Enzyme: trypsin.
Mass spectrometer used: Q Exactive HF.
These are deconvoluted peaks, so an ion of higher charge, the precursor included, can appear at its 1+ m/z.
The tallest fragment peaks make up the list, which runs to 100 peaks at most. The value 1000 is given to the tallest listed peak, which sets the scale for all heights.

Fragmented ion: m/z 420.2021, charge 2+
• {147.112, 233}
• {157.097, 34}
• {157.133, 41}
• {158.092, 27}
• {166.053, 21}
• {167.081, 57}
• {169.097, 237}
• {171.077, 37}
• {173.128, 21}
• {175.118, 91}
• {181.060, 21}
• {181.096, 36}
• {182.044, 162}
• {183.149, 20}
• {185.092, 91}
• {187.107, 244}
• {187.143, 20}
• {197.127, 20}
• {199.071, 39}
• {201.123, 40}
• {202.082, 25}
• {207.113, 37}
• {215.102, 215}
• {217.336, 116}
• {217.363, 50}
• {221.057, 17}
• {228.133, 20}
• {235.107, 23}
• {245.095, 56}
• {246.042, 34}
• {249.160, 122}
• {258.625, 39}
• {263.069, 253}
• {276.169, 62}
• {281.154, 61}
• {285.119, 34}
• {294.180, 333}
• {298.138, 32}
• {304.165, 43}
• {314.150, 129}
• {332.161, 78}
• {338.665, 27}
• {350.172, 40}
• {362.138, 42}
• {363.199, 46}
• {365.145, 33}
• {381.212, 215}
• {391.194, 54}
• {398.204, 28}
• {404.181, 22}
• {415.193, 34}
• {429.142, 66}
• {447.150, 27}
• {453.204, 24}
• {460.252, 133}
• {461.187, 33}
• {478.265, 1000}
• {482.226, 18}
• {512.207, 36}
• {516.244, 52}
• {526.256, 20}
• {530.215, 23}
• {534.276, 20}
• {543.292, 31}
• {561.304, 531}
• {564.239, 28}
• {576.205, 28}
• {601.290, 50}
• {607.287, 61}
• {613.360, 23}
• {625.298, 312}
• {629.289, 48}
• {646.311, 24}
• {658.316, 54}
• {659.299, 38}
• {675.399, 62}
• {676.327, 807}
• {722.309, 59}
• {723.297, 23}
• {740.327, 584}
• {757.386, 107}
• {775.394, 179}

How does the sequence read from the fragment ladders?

Neutral mass 838.390 Da (precursor m/z 420.2021, 2+).

In the y series, reading runs from the C-terminus and begins at water plus a proton (19.018):
y1 147.112: +128.094 = K
y2 294.180: +147.068 = F
y3 381.212: +87.032 = S
y4 478.265: +97.053 = P
y5 625.298: +147.033 = M(+15.99)
y6 740.327: +115.029 = D
How far from the last y ion to MH+? 99.07 = V

b fragments, read from the N-terminus, starting with one proton (1.007):
b2 215.102: +214.095 = a gap that may be D + V (this step gives no order)
b3 362.138: +147.036 = M(+15.99)

Matched peptide: VDM(ox)PSFK. Calculated mass: 838.389 Da.

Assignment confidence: 0.99
Fragment matches: 147.11 = y(1) | 157.10 = int. PS-28 | 167.08 = int. PS-18 | 185.09 = int. PS | 187.11 = a(2) | 207.11 = int. SF-28 | 215.10 = b(2) | 235.11 = int. SF | 245.10 = int. M(ox)P | 263.07 = int. DM(ox) | 276.17 = y(2)-18 | 294.18 = y(2) | 298.14 = b(3)-64 | 314.15 = int. PSF-18 | 332.16 = int. PSF | 362.14 = b(3) | 363.20 = y(3)-18 | 381.21 = y(3) | 447.15 = int. DM(ox)PS | 460.25 = y(4)-18 | 478.27 = y(4) | 482.23 = b(5)-64 | 561.30 = y(5)-64 | 607.29 = y(5)-18 | 625.30 = y(5) | 629.29 = b(6)-64 | 676.33 = y(6)-64 | 722.31 = y(6)-18 | 723.30 = y(6)-17 | 740.33 = y(6)